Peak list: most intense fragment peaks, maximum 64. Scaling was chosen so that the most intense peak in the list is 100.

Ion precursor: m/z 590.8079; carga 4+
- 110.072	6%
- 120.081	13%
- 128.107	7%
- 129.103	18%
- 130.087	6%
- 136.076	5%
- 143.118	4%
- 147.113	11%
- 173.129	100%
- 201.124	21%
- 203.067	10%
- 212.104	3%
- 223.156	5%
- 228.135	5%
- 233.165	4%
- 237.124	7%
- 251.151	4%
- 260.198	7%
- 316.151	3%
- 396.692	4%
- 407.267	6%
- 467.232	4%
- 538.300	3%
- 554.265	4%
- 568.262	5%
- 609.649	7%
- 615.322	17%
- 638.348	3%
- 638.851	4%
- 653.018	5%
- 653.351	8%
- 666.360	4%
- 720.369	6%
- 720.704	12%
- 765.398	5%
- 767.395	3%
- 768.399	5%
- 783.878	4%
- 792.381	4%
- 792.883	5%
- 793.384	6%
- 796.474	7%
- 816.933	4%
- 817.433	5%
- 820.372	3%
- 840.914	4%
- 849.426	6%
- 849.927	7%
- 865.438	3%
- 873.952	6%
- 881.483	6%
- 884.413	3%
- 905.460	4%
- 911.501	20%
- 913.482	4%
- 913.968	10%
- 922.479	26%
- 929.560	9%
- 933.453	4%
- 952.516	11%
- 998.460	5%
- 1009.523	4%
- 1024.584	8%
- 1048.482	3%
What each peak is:
H immonium	110.072
F immonium	120.081
y1-H2O	129.103
y1-NH3	130.087
y1	147.113
a2	173.129
b2	201.124
int SD	203.067
int PN	212.104
int HI-CO	223.156
int HI	251.151
y2	260.198
int ISD	316.151
y3	407.267
y15+++	615.322
y10++	638.348
y10++ isotope	638.851
y16+++	653.018
y16+++ isotope	653.351
y18+++	720.369
y18+++ isotope	720.704
y6	796.474
y13++	816.933
y13++ isotope	817.433
y14-NH3++	865.438
y14++	873.952
y7	911.501
y15-NH3++	913.968
y15++	922.479
y8	1024.584
Top hit: SISDLPNNKDNHIDFNKFLK as its M+1 isotope, 90%
Modified residues: none; Molecular formula: C105H163N29O33; Calculated mass: 2358.1968 Da; Cleavages seen: 12 of 19

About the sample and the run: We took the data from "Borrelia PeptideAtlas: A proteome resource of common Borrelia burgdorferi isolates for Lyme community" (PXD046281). The sample under study is from Borreliella burgdorferi. Sample conditions: run type: fraction series; strain: B31-5A4; extract: total proteome, high pH reversed-phase fractionation; fraction: fraction 10.